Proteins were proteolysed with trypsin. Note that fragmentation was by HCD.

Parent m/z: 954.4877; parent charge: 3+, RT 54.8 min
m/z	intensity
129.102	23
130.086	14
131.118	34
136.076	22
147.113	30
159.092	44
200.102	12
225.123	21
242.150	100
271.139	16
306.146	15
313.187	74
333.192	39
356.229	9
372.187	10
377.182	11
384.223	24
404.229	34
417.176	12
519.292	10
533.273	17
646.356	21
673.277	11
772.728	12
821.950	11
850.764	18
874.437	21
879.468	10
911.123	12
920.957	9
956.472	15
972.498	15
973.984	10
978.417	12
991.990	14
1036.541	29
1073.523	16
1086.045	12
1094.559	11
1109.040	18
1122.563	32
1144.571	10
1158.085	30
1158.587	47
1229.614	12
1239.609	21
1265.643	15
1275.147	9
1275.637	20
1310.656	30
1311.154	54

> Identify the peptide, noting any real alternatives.
LQAAYAGDKADDIQKRENEVLEAWK
Reliability: 99%

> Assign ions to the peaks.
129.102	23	y1-H2O
130.086	14	y1-NH3
131.118	34	?
136.076	22	imm. Y
147.113	30	y1
159.092	44	imm. W
200.102	12	internal QA
225.123	21	b2-NH3
242.150	100	b2
271.139	16	internal QAA
306.146	15	internal AAY
313.187	74	b3
333.192	39	y2
356.229	9	a4
372.187	10	internal AGDK
377.182	11	internal AAYA
384.223	24	b4
404.229	34	y3
417.176	12	?
519.292	10	?
533.273	17	y4
646.356	21	y5
673.277	11	?
772.728	12	?
821.950	11	y13(2+)
850.764	18	?
874.437	21	?
879.468	10	y14(2+)
911.123	12	?
920.957	9	?
956.472	15	?
972.498	15	y16(2+)
973.984	10	?
978.417	12	?
991.990	14	?
1036.541	29	y17(2+)
1073.523	16	?
1086.045	12	?
1094.559	11	?
1109.040	18	?
1122.563	32	y19(2+)
1144.571	10	?
1158.085	30	y20(2+)
1158.587	47	y20(2+) 13C
1229.614	12	b22(2+)
1239.609	21	y21(2+)
1265.643	15	?
1275.147	9	y22(2+)
1275.637	20	?
1310.656	30	y23(2+)
1311.154	54	y23(2+) 13C

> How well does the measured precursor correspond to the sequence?
The m/z calculates to 954.4858, so the error is +2.0 ppm.

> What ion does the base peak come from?
At m/z 242.150: b2, corresponding to the first 2 residues (LQ), charge 1+.

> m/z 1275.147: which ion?
m/z 1275.147 represents y22(2+), namely the last 22 residues (AYAGDKADDIQKRENEVLEAWK), charge 2+.

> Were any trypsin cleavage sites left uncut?
The count is 3, after K9, K15 and R16.